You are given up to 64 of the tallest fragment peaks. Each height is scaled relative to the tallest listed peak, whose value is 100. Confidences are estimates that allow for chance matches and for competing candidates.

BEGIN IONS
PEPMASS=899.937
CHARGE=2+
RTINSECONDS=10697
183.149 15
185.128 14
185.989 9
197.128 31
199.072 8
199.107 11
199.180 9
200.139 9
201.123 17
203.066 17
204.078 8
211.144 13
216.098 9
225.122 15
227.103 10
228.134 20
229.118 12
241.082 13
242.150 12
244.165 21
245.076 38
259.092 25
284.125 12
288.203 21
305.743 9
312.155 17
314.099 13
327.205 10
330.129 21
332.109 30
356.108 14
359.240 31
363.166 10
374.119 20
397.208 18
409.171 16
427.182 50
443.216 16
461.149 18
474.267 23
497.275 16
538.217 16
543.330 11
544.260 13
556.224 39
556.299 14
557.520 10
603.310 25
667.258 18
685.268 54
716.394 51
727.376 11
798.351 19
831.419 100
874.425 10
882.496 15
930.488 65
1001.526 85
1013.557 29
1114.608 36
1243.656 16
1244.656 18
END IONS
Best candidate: (-18.01)-ELSDEELAVDIEDAIR
Assignment confidence: more likely than not
Precursor neutral mass: 1797.859 Da
Fragment matches: 831.419 (y_7); 1001.526 (y_9); 930.488 (y_8); 685.268 (b_6); 716.394 (y_6); 427.182 (b_4); 556.224 (b_5); 245.076 (int DE); 1114.608 (y_10); 197.128 (a_2); 359.240 (y_3); 332.109 (int SDE); 259.092 (int EE); 603.310 (y_5); 474.267 (y_4); 288.203 (y_2); 374.119 (int DEE); 798.351 (b_7); 1244.656 (y_11 iso1); 461.149 (int SDEE); 667.258 (b_6-H2O); 201.123 (int LS); 203.066 (int SD); 312.155 (b_3); 1243.656 (y_11); 443.216 (int EELA); 409.171 (b_4-H2O); 538.217 (b_5-H2O); 225.122 (b_2); 185.128 (int LA); 356.108 (int DEE-H2O); 241.082 (int EE-H2O); 314.099 (int SDE-H2O); 229.118 (int DI)

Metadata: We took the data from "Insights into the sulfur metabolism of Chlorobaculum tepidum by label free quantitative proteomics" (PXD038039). The material is from Chlorobaculum tepidum TLS. Experimental condition: material: whole cell lysate; time: 20 hours post incubation. Digestion enzyme: trypsin. Ion dissociation was performed by HCD.